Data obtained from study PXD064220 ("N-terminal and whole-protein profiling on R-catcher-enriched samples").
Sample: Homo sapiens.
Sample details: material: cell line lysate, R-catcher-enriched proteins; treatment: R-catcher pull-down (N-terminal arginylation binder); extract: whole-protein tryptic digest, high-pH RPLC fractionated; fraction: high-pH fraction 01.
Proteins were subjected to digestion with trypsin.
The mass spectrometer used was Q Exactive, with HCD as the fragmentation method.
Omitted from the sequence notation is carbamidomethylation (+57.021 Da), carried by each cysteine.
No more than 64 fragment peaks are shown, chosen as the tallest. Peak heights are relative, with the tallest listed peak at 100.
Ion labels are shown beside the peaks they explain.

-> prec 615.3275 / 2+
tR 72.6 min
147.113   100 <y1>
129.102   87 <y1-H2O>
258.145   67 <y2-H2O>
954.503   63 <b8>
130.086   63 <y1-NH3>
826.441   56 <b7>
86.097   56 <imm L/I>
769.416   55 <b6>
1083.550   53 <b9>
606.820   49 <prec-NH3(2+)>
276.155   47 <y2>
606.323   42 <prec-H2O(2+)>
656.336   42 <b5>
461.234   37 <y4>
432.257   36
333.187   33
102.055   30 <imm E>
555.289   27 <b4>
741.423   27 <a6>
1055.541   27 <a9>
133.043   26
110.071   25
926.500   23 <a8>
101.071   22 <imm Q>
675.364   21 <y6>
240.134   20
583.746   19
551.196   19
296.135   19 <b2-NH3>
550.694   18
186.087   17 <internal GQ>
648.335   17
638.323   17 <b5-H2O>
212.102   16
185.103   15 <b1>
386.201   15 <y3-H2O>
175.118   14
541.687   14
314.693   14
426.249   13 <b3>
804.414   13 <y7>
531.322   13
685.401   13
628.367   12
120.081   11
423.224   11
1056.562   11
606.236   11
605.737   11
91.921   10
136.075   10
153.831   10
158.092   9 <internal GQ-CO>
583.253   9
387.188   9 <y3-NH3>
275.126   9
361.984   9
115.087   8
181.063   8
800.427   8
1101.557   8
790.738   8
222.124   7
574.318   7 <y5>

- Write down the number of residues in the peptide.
  Number of residues: 10.

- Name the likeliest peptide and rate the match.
  #1 [Formyl]-RQLETLGQEK, 90%

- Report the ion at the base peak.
  m/z: 147.113 | Ion: y1 | Description: the last residue (K), charge 1+

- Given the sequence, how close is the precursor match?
  -0.6 ppm, based on a calculated m/z of 615.3279.